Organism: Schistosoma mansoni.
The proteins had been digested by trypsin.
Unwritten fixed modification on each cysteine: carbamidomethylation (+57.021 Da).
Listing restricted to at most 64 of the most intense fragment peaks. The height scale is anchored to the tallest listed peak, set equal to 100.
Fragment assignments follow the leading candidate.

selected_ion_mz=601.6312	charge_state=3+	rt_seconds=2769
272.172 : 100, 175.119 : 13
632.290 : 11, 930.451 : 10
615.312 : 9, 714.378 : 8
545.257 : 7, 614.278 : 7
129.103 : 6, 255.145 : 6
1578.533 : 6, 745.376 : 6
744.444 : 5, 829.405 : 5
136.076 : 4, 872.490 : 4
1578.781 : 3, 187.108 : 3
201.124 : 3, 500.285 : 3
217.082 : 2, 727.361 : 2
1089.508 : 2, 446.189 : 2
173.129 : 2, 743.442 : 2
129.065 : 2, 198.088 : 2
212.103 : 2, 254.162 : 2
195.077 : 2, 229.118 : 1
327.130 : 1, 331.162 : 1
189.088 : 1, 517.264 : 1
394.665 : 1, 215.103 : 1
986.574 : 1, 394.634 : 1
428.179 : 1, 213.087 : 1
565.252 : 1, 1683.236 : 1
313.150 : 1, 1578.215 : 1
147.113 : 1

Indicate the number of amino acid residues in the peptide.
It contains 16 residues.

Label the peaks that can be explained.
* 175.119 = y1
* 272.172 = y2
* 500.285 = y4
* 615.312 = y5
* 714.378 = y6
* 829.405 = y7
* 930.451 = y8
* 331.162 = b3
* 446.189 = b4
* 545.257 = b5
* 632.290 = b6
* 745.376 = b7
* 1089.508 = b10
* 254.162 = y2-18
* 255.145 = y2-17
* 313.150 = b3-18
* 428.179 = b4-18
* 614.278 = b6-18
* 727.361 = b7-18
* 517.264 = a5
* 173.129 = SI-28 internal
* 187.108 = VS internal
* 189.088 = TD-28 internal
* 201.124 = SI internal
* 213.087 = DP internal
* 215.103 = DV internal
* 217.082 = TD internal
* 229.118 = DL internal

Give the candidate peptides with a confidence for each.
N[+0.9840]SKDVSIQTDVDLDPR
P(correct): 0.98

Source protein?
13 kDa tegumental antigen Sm13 (Q94759), residues 32 to 47 (not unique: other genes encoding it, 1).